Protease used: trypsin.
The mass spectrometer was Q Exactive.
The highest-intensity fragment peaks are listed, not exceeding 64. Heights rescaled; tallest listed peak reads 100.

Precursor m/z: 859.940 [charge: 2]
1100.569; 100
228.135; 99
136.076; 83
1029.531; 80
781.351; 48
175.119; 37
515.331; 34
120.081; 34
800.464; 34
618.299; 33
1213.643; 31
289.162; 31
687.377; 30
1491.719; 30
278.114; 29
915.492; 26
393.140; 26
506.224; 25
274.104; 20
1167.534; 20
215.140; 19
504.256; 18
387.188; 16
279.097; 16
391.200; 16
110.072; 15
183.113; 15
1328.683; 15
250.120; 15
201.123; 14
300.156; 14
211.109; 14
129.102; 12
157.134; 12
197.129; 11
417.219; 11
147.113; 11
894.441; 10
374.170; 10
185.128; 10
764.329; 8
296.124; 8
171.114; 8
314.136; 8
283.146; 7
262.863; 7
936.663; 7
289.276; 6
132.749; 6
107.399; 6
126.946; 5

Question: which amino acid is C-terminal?
R (arginine).

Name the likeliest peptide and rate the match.
* INYDLANDLGN(+0.98)LLNR (0.98)

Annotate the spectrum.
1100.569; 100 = y10
228.135; 99 = b2
136.076; 83 = imm. Y
1029.531; 80 = y9
781.351; 48 = unassigned
175.119; 37 = y1
515.331; 34 = y4
120.081; 34 = unassigned
800.464; 34 = y7
618.299; 33 = unassigned
1213.643; 31 = y11
289.162; 31 = y2
687.377; 30 = y6
1491.719; 30 = unassigned
278.114; 29 = int(NY)
915.492; 26 = y8
393.140; 26 = int(NYD)
506.224; 25 = b4
274.104; 20 = unassigned
1167.534; 20 = unassigned
215.140; 19 = unassigned
504.256; 18 = unassigned
387.188; 16 = unassigned
279.097; 16 = int(YD)
391.200; 16 = b3
110.072; 15 = unassigned
183.113; 15 = unassigned
1328.683; 15 = y12
250.120; 15 = int(NY-CO)
201.123; 14 = unassigned
300.156; 14 = int(DLA)
211.109; 14 = b2-NH3
129.102; 12 = unassigned
157.134; 12 = int(LA-CO)
197.129; 11 = unassigned
417.219; 11 = unassigned
147.113; 11 = unassigned
894.441; 10 = unassigned
374.170; 10 = b3-NH3
185.128; 10 = int(LA)
764.329; 8 = unassigned
296.124; 8 = unassigned
171.114; 8 = int(LG)
314.136; 8 = unassigned
283.146; 7 = unassigned
262.863; 7 = unassigned
936.663; 7 = unassigned
289.276; 6 = unassigned
132.749; 6 = unassigned
107.399; 6 = unassigned
126.946; 5 = unassigned

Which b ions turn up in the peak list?
b2, b3 and b4.

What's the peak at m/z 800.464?
For m/z 800.464, the assignment is y7: the last 7 residues (LGNLLNR), charge 1+.

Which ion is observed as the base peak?
The ion y10 accounts for m/z 1100.569: the last 10 residues (ANDLGNLLNR), charge 1+.

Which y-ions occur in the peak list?
y1, y2, y4, y6, y7, y8, y9, y10, y11 and y12.